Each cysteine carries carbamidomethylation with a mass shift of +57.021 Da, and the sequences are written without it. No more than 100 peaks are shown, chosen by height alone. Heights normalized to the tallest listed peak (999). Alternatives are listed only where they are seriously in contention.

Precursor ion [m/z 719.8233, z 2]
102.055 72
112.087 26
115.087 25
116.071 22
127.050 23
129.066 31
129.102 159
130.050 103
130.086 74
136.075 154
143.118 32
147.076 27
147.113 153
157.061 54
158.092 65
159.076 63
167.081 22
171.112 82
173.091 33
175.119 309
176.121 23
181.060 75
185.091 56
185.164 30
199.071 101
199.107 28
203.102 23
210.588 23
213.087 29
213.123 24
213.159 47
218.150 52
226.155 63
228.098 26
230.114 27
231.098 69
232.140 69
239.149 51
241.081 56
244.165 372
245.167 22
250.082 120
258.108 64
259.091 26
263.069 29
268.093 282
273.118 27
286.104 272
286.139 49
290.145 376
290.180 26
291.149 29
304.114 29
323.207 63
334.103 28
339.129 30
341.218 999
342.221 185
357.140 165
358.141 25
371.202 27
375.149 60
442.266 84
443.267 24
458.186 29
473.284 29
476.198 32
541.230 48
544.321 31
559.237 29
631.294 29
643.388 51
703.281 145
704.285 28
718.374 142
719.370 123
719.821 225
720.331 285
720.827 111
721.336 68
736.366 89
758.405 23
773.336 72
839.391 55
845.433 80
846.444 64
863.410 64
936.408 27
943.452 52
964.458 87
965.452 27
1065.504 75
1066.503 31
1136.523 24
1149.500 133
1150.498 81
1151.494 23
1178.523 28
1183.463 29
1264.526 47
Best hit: VRDGCDFIADDR, probability 99%
Mods: only the fixed ones
Calculated monoisotopic mass: 1437.6307 Da
Error: +1.0 ppm
Cleavages seen: 5 of 11
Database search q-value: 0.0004
From protein: phosphoserine transaminase (PTTT1_LOCUS269, A0A8J9WZU8)
Protein's organism: Phaeodactylum tricornutum
Precursor neutral mass: 1437.632 Da
Residues the ladder does not order: V1-R2, G4-D6, F7-D10
Assigned peaks: [(112.09, "imm. R-NH3"), (158.09, "y1-NH3"), (175.12, "y1"), (176.12, "y1+i"), (239.15, "b2-NH3"), (273.12, "y2-NH3"), (290.15, "y2"), (291.15, "y2+i"), (371.20, "b3"), (703.28, "b6"), (704.29, "b6+i"), (719.82, "precursor²⁺"), (736.37, "y6"), (1149.50, "b10"), (1150.50, "b10+i"), (1151.49, "b10+2i"), (1183.46, "y10"), (1264.53, "b11")]

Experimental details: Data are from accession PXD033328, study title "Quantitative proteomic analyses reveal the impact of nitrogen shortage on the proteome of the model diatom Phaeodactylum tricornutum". Sample origin: Phaeodactylum tricornutum. The sample: strain: Pt1 CCMP2561; material: cells; time: 7 days. The digestion used trypsin. Mass spectrometer Q Exactive HF, fragmentation HCD.